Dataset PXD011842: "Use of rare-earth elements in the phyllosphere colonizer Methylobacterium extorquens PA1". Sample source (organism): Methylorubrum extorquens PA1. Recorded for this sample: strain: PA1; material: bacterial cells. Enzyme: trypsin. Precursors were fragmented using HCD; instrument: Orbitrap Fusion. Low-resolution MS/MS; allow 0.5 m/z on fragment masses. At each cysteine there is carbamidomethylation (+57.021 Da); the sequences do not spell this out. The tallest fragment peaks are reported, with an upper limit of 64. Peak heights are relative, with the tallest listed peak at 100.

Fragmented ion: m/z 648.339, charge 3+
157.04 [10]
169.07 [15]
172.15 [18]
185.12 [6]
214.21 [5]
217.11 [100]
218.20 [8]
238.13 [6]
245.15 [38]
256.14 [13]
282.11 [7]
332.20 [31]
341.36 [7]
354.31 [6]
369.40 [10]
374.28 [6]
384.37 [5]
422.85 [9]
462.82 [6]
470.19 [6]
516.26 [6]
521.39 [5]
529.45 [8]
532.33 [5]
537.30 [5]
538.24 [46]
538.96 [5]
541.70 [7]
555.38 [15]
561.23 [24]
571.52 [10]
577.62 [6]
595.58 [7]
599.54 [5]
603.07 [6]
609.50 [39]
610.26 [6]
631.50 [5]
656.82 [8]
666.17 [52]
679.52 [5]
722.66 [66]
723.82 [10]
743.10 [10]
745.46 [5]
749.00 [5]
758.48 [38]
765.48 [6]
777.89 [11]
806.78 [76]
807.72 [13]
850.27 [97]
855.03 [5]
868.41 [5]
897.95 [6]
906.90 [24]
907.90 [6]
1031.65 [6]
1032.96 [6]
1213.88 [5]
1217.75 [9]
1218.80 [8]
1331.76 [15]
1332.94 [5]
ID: MLSPAILGEEHYEVARK 99%
PTMs: none | Formula: C86H139N23O26S | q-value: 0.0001 | Source protein: ATP synthase subunit beta (atpD, A0A1S1P256) | Protein's organism: Methylorubrum extorquens | Order not fixed by the main ion series: P4-A5, G8-E9, H11-V14, A15-K17
Fragment assignments:
157.04 [10] = ?
169.07 [15] = ?
172.15 [18] = ?
185.12 [6] = ?
214.21 [5] = ?
217.11 [100] = a2
218.20 [8] = ?
238.13 [6] = ?
245.15 [38] = b2
256.14 [13] = ?
282.11 [7] = ?
332.20 [31] = b3
341.36 [7] = ?
354.31 [6] = ?
369.40 [10] = ?
374.28 [6] = y3
384.37 [5] = ?
422.85 [9] = ?
462.82 [6] = ?
470.19 [6] = ?
516.26 [6] = y8 2+
521.39 [5] = b10 2+
529.45 [8] = ?
532.33 [5] = ?
537.30 [5] = ?
538.24 [46] = y14 3+
538.96 [5] = ?
541.70 [7] = ?
555.38 [15] = ?
561.23 [24] = y15-H2O 3+
571.52 [10] = ?
577.62 [6] = ?
595.58 [7] = ?
599.54 [5] = ?
603.07 [6] = ?
609.50 [39] = y10 2+
610.26 [6] = ?
631.50 [5] = ?
656.82 [8] = y11-H2O 2+
666.17 [52] = y11 2+
679.52 [5] = ?
722.66 [66] = y12 2+
723.82 [10] = ?
743.10 [10] = ?
745.46 [5] = ?
749.00 [5] = y13-H2O 2+
758.48 [38] = ?
765.48 [6] = ?
777.89 [11] = ?
806.78 [76] = y14 2+
807.72 [13] = ?
850.27 [97] = y15 2+
855.03 [5] = ?
868.41 [5] = ?
897.95 [6] = ?
906.90 [24] = y16 2+
907.90 [6] = ?
1031.65 [6] = y8
1032.96 [6] = ?
1213.88 [5] = ?
1217.75 [9] = y10
1218.80 [8] = y10 iso1
1331.76 [15] = ?
1332.94 [5] = ?